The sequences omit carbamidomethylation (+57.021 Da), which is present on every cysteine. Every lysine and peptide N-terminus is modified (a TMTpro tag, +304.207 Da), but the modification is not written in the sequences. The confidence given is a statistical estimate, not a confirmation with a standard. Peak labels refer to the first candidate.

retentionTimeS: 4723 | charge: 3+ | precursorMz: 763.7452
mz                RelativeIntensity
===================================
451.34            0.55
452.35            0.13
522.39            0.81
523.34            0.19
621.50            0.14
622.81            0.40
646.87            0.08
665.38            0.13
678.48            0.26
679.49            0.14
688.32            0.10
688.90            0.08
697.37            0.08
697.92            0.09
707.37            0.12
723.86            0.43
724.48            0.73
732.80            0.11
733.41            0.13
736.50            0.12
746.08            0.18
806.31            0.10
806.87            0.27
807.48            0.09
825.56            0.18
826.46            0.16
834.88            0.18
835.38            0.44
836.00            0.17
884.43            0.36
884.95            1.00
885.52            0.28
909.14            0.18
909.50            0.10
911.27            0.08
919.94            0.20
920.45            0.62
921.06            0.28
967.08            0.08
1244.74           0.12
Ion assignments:
- y1 +K, 451.34
- y2 +A, 522.39
- y3 +V, 621.50
- y4 +G, 678.48
- y5 +F, 825.56
- b10++, 646.87
- b11++ +T, 697.37
- b12++ +A, 732.80
- b13++ +F, 806.87
- b14++ +G, 834.88
- b15++ +V, 884.43
- b16++ +A, 920.45
- b11-H2O++, 688.32
- b12-H2O++, 723.86
- y1 isotope, 452.35
- y2 isotope, 523.34
- y4 isotope, 679.49
Hits: {"GEQTDDASLATAFGVAK": "good, 90%"}
Cleavages seen: 7 of 16; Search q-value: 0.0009; Source protein: Enoyl-CoA hydratase / 3-hydroxyacyl-CoA dehydrogenase / 3-hydroxybutyryl-CoA epimerase (KY5_6197c, A0A291QIE8); Protein positions: 494-510; Organism: Streptomyces formicae

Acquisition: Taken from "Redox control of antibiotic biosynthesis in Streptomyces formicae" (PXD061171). Sampled organism(s): Streptomyces formicae. The protease here was trypsin. Peptides were fragmented with CID and the spectra were recorded on Orbitrap Eclipse. Expect fragment mass errors of up to 0.5 m/z.